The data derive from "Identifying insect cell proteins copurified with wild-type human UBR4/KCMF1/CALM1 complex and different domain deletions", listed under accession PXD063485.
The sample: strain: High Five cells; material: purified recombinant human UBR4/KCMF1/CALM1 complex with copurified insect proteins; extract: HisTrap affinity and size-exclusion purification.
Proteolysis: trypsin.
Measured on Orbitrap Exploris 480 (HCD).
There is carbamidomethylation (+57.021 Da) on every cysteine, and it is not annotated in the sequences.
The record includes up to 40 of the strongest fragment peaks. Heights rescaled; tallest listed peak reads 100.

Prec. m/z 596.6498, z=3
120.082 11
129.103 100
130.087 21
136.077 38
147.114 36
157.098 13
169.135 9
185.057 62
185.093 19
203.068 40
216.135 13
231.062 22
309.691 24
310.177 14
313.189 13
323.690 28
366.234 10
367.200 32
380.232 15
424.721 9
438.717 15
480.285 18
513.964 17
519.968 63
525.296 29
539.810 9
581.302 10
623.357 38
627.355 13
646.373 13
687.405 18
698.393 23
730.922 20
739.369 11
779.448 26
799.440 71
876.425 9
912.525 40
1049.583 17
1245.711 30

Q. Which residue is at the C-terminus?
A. Lysine (K)

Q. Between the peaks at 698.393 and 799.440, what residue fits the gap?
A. They sit 101.047 apart, and that matches threonine (T) (residue mass 101.048).

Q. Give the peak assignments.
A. immonium F 120.082; y1-H2O 129.103; y1-NH3 130.087; immonium Y 136.077; y1 147.114; int PS-CO 157.098; int PS 185.093; a2 203.068; int SK 216.135; b2 231.062; y2 310.177; int PSK 313.189; y3 367.200; b8++ 438.717; y4 480.285; y14+++ 519.968; y9++ 525.296; b11++ 581.302; y11++ 623.357; y5 627.355; int PSKPVH 646.373; y12++ 687.405; y6 698.393; y13++ 730.922; b7 739.369; y14++ 779.448; y7 799.440; b8 876.425; y8 912.525; y9 1049.583; y11 1245.711

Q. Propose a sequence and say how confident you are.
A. DDPSKPVHLTAFIGYK (confidence 90%); or DDPSKPVHLTAFLGYK (confidence 10%)
These differ only by I and L, which have the same mass.